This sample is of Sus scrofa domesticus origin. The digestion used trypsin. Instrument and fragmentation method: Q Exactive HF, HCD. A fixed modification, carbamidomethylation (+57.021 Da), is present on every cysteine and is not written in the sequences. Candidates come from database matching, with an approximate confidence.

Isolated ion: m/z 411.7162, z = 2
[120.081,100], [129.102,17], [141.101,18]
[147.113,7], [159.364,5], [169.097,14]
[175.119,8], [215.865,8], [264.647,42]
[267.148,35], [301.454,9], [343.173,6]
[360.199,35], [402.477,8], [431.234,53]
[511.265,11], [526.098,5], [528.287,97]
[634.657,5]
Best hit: FFPAGAGR
How sure: 98%
Modified residues: none
Backbone bonds with an ion: 4 of 7
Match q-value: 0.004
Observed mass: 821.418 Da
Fragment annotation:
120.081  immonium F
141.101  int. PA-CO
169.097  int. PA
175.119  y1
264.647  y6++
267.148  a2
343.173  y4-NH3
360.199  y4
431.234  y5
511.265  y6-NH3
528.287  y6